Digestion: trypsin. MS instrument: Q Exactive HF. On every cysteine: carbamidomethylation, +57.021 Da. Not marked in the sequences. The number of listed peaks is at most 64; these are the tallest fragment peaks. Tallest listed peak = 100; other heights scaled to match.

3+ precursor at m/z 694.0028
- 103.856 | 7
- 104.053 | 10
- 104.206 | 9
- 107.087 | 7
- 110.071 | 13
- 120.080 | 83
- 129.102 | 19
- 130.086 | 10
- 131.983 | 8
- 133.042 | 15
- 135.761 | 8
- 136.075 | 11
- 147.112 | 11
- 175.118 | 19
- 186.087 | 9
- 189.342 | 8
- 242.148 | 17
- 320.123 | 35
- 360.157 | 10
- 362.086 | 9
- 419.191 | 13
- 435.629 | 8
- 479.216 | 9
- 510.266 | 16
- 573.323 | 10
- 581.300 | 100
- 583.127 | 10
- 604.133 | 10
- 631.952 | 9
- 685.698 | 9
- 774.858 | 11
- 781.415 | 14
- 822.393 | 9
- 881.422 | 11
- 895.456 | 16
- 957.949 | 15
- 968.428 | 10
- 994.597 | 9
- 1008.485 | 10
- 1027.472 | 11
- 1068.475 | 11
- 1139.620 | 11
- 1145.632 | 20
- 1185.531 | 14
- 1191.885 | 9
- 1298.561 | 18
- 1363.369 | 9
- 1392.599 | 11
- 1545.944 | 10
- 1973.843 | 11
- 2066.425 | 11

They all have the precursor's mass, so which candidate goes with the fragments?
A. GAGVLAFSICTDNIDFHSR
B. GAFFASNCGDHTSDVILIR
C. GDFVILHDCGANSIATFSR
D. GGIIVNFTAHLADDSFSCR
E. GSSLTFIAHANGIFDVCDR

(C)
Series b and y, matched ions: 2 for A, 1 for B, 10 for C, 1 for D and 1 for E.

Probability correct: 0.99
Fragment ions:
  110.07 immonium H
  120.08 immonium F
  133.04 immonium C(cam)
  175.12 y1
  186.09 internal AN
  320.12 b3
  419.19 b4
  510.27 y4
  581.30 y5
  774.86 y14^2
  781.42 y7
  822.39 y15-H2O^2
  895.46 y8
  1185.53 b11
  1298.56 y12